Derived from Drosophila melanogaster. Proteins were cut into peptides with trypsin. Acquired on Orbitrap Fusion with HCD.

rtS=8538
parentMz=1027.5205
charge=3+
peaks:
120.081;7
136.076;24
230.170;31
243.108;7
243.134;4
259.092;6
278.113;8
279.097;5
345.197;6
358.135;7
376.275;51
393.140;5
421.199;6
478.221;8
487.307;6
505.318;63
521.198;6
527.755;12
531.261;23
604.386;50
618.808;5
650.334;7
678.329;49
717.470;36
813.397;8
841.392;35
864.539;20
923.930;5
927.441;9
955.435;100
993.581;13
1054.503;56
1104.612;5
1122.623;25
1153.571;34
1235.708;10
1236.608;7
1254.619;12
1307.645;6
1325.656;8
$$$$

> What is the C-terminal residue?
Lysine [K].

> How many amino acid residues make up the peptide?
The peptide is 22 residues long.

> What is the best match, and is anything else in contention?
1) [TMT6plex]-DGEFYNVVTAYDNQIEEFLVEK[TMT6plex]: 0.99

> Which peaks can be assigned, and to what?
955.435 → b6+
505.318 → y2+
1054.503 → b7+
376.275 → y1+
604.386 → y3+
678.329 → b4+
717.470 → y4+
841.392 → b5+
1153.571 → b8+
230.170 → cleaved tag
1122.623 → y7+
136.076 → Imm-Y
531.261 → b3+
864.539 → y5+
993.581 → y6+
1254.619 → b9+
1235.708 → y8+
927.441 → a6+
1325.656 → b10+
278.113 → internal YN
813.397 → a5+
243.108 → internal NQ
1236.608 → b9-H2O+
358.135 → internal DNQ
650.334 → a4+
120.081 → Imm-F
1307.645 → b10-H2O+
487.307 → y2-H2O+
259.092 → internal EE
345.197 → b1+
521.198 → internal YDNQ
279.097 → internal YD
393.140 → internal YDN
1104.612 → y7-H2O+
243.134 → internal IE